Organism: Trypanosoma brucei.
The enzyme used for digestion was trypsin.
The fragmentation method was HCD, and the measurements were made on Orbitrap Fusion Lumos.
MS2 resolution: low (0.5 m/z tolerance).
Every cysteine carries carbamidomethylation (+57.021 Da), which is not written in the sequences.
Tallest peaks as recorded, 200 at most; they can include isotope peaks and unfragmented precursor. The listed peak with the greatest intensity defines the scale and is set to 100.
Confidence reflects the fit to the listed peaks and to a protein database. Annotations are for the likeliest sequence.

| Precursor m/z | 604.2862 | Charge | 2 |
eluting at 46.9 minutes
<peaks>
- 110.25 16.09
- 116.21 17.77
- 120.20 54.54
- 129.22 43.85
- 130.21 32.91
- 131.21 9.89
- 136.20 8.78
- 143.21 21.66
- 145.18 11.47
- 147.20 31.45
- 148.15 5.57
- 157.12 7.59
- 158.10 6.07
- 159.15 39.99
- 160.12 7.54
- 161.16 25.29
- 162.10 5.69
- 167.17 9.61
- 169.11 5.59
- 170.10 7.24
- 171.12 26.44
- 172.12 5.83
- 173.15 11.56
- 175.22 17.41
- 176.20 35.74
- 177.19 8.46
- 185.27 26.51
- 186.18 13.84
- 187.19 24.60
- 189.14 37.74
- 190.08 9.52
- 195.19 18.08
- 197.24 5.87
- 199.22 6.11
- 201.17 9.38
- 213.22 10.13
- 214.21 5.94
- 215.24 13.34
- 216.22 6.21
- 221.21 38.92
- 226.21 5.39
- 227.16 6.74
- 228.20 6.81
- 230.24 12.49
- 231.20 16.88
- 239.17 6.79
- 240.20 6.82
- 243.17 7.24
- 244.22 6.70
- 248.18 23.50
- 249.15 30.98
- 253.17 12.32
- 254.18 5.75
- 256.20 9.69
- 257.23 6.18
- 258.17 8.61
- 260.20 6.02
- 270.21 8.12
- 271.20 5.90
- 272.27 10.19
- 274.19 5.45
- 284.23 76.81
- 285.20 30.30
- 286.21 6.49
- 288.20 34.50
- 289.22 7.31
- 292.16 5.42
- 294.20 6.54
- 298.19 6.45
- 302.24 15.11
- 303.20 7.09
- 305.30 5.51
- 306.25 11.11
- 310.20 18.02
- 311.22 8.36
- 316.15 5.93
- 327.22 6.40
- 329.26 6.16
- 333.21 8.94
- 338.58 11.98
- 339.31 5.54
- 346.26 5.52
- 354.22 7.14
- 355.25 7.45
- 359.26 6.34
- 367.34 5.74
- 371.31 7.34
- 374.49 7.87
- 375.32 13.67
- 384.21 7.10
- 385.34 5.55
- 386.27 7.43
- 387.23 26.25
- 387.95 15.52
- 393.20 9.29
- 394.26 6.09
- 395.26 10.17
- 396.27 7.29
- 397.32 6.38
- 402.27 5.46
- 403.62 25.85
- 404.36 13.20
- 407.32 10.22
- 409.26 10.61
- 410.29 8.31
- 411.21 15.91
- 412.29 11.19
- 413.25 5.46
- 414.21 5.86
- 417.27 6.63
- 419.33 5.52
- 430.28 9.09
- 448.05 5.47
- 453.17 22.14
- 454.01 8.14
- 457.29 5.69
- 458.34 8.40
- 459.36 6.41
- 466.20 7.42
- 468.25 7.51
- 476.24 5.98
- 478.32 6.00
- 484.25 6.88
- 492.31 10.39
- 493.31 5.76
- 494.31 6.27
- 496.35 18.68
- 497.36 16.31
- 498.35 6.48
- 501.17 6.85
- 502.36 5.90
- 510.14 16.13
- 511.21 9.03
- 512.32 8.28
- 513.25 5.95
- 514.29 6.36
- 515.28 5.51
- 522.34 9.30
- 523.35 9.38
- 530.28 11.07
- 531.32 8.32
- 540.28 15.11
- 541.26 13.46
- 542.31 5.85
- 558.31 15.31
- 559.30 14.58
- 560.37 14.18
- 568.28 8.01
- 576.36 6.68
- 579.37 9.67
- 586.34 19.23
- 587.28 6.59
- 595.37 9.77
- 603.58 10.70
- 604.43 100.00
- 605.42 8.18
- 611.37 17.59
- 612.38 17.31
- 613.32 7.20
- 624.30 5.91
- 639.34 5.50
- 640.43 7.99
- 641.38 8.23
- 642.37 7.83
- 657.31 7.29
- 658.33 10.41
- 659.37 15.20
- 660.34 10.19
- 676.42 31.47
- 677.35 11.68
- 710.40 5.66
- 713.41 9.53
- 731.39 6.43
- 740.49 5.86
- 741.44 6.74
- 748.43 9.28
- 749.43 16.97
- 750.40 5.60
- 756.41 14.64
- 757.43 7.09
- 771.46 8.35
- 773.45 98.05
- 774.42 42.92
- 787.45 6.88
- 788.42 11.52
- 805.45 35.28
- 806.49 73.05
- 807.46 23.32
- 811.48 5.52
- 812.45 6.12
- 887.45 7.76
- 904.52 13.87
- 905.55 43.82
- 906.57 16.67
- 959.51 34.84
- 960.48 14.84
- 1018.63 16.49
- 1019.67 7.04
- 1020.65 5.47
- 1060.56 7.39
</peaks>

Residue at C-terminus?
Arginine, R.

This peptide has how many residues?
It contains 10 residues.

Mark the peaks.
175.22 (y1), 492.31 (y3), 579.37 (y4), 676.42 (y5), 773.45 (y6), 959.51 (y8), 1060.56 (y9), 249.15 (b2), 231.20 (b2-H2O), 417.27 (b4-H2O), 514.29 (b5-H2O), 611.37 (b6-H2O), 221.21 (a2), 407.32 (a4), 288.20 (b3-H2O or y2-H2O), 306.25 (y2 or b3), 595.37 (precursor-H2O++), 159.15 (imm(W)), 677.35 (y5 isotope), 774.42 (y6 isotope), 960.48 (y8 isotope)

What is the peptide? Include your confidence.
FTGEPPSWMR 99%

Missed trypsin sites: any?
There are none.

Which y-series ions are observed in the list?
y1, y3, y4, y5, y6, y8 and y9.

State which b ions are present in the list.
b2.